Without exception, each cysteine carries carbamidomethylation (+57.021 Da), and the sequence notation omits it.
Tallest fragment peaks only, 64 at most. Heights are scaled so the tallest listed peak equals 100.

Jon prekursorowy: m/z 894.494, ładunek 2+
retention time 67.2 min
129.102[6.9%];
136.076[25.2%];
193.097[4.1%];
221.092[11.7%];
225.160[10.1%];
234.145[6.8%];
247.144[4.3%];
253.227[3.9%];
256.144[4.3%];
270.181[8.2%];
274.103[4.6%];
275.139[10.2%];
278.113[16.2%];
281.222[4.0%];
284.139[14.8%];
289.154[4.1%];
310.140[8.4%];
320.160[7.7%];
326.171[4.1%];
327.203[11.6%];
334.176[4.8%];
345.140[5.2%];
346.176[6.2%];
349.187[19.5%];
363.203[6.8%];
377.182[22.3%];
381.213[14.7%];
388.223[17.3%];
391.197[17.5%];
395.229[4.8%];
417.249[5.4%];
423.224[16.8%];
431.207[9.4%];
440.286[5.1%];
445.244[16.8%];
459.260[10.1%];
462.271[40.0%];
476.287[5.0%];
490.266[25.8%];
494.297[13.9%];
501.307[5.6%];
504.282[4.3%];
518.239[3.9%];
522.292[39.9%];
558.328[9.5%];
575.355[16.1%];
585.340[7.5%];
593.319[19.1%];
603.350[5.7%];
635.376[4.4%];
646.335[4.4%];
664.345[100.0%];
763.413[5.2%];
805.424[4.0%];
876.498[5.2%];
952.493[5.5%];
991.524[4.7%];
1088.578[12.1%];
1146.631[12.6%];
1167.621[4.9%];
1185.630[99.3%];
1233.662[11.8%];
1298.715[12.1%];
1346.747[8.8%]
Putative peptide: LGYGVLPPDLVPWFSK, probability 99%
Modifications: none
Elemental formula: C89H130N18O21
Calculated mass: 1786.9658 Da
Backbone bonds with an ion: 11 of 15
Species: Coprothermobacter proteolyticus
Interpreted peaks:
129.102 y1-H2O
136.076 Y immonium
193.097 internal-GY-CO
221.092 internal-GY
234.145 y2
256.144 internal-PW-CO
270.181 internal-GVL
278.113 internal-GYG
284.139 internal-PW
310.140 internal-PPD
320.160 internal-YGV
326.171 internal-PDL
334.176 b3
363.203 y3-H2O
377.182 internal-GYGV
381.213 y3
391.197 b4
423.224 internal-LPPD
431.207 internal-PWF
462.271 a5
490.266 b5
518.239 internal-PWFS
522.292 internal-PPDLV
575.355 a6
585.340 b6-H2O
593.319 y10++
603.350 b6
646.335 y5-H2O
664.345 y5
763.413 y6
876.498 y7
991.524 y8
1088.578 y9
1167.621 y10-H2O
1185.630 y10
1298.715 y11
Probably mixed in: SEGAVLSPFDSWLILR (2+, m/z 895.48): b3 274.103, b4 345.140, y9 1146.631, y10 1233.662, y11 1346.747

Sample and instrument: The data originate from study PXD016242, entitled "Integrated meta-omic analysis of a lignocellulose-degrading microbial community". Cells separated from substrate by centrifugation, bead-beating lysis, SDS-PAGE with each lane cut into 16 slices, in-gel trypsin digestion, C18 desalting; nanoLC-MS/MS on Q Exactive, 90 min gradient, data-dependent top-10, label-free quantification. The sample: organism: SEM1b microbial consortium (Ruminiclostridium thermocellum, Coprothermobacter proteolyticus, Methanothermobacter thermautotrophicus and others); material: cells from culture; medium: spruce cellulose medium; time: 23 h. Peptides were generated by digestion with trypsin. Precursors were fragmented using HCD; instrument: Q Exactive.